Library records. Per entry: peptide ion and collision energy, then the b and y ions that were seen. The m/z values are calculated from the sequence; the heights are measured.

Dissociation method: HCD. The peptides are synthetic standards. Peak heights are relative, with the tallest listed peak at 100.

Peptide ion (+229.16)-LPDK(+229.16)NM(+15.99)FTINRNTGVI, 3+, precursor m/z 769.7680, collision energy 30
• 231.170   7.7 y2
• 343.254   100.0 b1
• 456.800   7.7 b4^2
• 513.821   15.4 b5^2
• 555.334   69.2 b3
• 587.339   15.4 b6^2
• 660.873   7.7 b7^2
• 711.397   23.1 b8^2
• 767.939   7.7 b9^2
• 773.426   7.7 y7
• 876.985   30.8 y13^2
• 886.510   7.7 y8
• 983.025   53.9 y15^2
• 987.558   7.7 y9

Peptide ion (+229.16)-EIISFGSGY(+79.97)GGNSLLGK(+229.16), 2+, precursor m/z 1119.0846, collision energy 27
• 359.213   38.0 b1
• 376.276   30.0 y1
• 433.297   66.0 y2
• 472.297   50.0 b2
• 546.381   28.0 y3
• 585.381   100.0 b3
• 659.465   14.0 y4
• 672.413   48.0 b4
• 746.497   5.0 y5
• 819.481   45.0 b5
• 876.503   23.0 b6
• 917.562   8.0 y7
• 963.535   22.0 b7
• 974.583   18.0 y8
• 1217.613   8.0 y9
• 1263.586   13.0 b9
• 1274.634   16.0 y10
• 1361.666   16.0 y11
• 1418.688   30.0 y12
• 1491.672   7.0 b12
• 1565.756   13.0 y13
• 1652.788   38.0 y14
• 1765.872   14.0 y15
• 1804.872   15.0 b15
• 1878.956   8.0 y16

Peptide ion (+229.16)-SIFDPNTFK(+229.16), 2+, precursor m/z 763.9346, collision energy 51
• 317.202   100.0 b1
• 376.276   20.0 y1
• 430.286   26.0 b2
• 523.344   9.0 y2
• 577.355   8.0 b3
• 624.392   4.0 y3
• 692.382   21.0 b4
• 738.435   2.0 y4
• 835.488   3.0 y5